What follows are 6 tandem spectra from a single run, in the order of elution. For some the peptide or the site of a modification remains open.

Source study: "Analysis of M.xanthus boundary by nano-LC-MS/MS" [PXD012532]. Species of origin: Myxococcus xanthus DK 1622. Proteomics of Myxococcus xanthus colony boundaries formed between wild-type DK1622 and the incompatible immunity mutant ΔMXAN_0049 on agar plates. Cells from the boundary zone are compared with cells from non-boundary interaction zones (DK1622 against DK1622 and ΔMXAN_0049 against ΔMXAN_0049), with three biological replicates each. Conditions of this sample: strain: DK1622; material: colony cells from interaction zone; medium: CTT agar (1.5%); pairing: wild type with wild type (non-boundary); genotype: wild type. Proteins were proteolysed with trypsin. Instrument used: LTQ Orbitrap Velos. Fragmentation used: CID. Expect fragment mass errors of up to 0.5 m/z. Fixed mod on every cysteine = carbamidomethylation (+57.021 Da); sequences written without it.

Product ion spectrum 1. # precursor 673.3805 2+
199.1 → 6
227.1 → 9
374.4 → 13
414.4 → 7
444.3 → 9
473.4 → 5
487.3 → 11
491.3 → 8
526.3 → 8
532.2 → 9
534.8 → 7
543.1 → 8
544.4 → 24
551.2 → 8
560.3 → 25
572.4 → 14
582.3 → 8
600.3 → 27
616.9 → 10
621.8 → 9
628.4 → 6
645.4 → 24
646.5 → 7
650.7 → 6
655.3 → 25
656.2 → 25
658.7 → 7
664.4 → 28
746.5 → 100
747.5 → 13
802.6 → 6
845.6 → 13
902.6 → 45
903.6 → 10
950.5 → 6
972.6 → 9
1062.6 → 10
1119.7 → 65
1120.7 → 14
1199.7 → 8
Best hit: LLGCGVTTGLGAVK
Assignment confidence: 99%
Formula: C58H104N16O18S
Matched intensity: 83%
Backbone bonds with an ion: 11 of 13
Peak annotations: 199.1 = a2, 227.1 = b2, 374.4 = y4, 414.4 = y9-H2O++, 444.3 = b4, 473.4 = a5, 487.3 = y5, 526.3 = y6-H2O, 532.2 = y11++, 544.4 = y6, 560.3 = y12++, 572.4 = a6, 582.3 = b6-H2O, 600.3 = b6, 616.9 = y13++, 628.4 = y7-NH3, 645.4 = y7, 646.5 = y7 iso1, 664.4 = parent-H2O++, 746.5 = y8, 747.5 = y8 iso1, 802.6 = b8, 845.6 = y9, 902.6 = y10, 903.6 = y10 iso1, 972.6 = b10, 1062.6 = y11, 1119.7 = y12, 1120.7 = y12 iso1, 1199.7 = b13

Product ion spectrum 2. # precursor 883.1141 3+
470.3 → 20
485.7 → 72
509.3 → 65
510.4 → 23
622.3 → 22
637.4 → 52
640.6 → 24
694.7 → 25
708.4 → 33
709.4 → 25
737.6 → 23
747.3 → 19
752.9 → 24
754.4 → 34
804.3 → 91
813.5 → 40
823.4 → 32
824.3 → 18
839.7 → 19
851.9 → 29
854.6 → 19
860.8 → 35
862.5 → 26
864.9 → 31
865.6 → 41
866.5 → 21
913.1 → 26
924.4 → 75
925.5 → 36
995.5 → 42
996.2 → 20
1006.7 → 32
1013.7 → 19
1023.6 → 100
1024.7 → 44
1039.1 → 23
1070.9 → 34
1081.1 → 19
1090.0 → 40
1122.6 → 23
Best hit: VVVTATSPNLQGEQTVVTDAQGNYR
Assignment confidence: 90%
Formula: C112H183N33O41
Matched intensity: 53%
Backbone bonds with an ion: 10 of 24
Peak annotations: 470.3 = b5, 509.3 = y4, 510.4 = y4 iso1, 637.4 = y5, 708.4 = y6, 737.6 = b8-H2O, 754.4 = b15-H2O++, 823.4 = y7, 824.3 = y7 iso1, 862.5 = b17++, 913.1 = b18++, 924.4 = y8, 925.5 = y8 iso1, 995.5 = y18++, 1023.6 = y9, 1024.7 = y9 iso1, 1039.1 = y19++, 1090.0 = y20++ or b22-H2O++, 1122.6 = y10

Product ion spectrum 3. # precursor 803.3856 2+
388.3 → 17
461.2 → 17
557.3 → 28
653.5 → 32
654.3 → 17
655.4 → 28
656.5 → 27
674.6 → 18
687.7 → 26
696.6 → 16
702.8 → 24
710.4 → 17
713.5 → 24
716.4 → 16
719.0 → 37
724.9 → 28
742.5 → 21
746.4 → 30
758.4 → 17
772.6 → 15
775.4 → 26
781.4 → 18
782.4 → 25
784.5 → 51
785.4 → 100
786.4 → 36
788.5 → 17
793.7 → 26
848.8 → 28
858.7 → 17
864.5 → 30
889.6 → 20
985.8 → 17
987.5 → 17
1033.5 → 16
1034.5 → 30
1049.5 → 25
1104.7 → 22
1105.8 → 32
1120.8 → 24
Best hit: GLLAMANAGPGTNGSQF
Assignment confidence: 55%
Peak annotations: 557.3 = b6, 653.5 = y6, 710.4 = y7, 742.5 = b8, 781.4 = b9-H2O, 782.4 = b9-NH3, 864.5 = y9, 1049.5 = y11, 1120.8 = y12

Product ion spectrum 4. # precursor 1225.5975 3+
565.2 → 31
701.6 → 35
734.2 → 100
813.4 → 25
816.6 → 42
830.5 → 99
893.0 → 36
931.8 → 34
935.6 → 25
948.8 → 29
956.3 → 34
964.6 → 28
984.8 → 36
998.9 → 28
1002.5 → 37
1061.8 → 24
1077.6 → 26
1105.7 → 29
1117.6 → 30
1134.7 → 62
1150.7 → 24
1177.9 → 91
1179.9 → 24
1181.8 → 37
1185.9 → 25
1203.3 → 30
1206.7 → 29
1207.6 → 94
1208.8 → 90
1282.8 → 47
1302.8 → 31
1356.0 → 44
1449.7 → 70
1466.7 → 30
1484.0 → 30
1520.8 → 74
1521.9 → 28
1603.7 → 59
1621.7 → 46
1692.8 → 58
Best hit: VEVDDEYLEQVSGGELQ(deam)GMQPPSPTHLAYLQSR with an M+1 precursor
Assignment confidence: 35%
Could also be: VEVDDEYLEQVSGGELQGMQ(deam)PPSPTHLAYLQSR with an M+1 precursor (30%); VEVDDEYLEQVSGGELQGMQPPSPTHLAYLQSR with an M+2 precursor (10%)
The extra dalton could be deamidation or an isotope peak.
Peak annotations (first sequence): 734.2 = y13++, 956.3 = y17++, 1077.6 = y19++, 1134.7 = y21++, 1177.9 = y22++, 1185.9 = y10, 1356.0 = y25++, 1466.7 = y13, 1520.8 = b14, 1521.9 = b14 iso1

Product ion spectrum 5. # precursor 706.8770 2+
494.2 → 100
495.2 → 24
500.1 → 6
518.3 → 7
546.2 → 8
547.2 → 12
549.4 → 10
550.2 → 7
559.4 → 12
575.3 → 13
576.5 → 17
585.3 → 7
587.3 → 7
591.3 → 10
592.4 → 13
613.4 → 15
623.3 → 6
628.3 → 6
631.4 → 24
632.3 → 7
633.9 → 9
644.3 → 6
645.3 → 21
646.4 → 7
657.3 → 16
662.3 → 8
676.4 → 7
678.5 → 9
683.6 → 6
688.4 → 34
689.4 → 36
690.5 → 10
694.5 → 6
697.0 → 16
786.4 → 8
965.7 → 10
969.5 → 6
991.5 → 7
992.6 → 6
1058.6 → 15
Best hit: GAPEGPPLFVGATLS
Assignment confidence: 75%
Peak annotations: 547.2 = y6, 676.4 = y7-H2O, 694.5 = y7, 965.7 = b10, 1058.6 = y11

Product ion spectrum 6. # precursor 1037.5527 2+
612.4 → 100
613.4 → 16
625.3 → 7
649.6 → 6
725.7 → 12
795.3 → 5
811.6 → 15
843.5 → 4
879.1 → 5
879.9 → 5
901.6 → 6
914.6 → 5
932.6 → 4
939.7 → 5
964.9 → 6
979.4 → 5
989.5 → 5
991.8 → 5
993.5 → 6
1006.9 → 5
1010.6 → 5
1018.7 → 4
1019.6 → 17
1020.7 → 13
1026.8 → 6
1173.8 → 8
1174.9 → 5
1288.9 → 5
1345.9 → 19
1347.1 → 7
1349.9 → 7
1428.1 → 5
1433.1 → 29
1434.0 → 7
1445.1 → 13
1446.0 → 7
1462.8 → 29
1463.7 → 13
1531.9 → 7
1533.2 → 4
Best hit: VGNSGGAVSGDFSTLIPGAVLR
Assignment confidence: 90%
Formula: C90H148N26O30
Matched intensity: 64%
Backbone bonds with an ion: 8 of 21
Peak annotations: 612.4 = y6, 613.4 = y6 iso1, 625.3 = b8-NH3, 725.7 = y7, 901.6 = b11, 939.7 = y9, 1026.8 = y10, 1173.8 = y11, 1174.9 = y11 iso1, 1288.9 = y12, 1345.9 = y13, 1347.1 = y13 iso1, 1349.9 = b15, 1433.1 = y14, 1434.0 = y14 iso1, 1462.8 = b16, 1463.7 = b16 iso1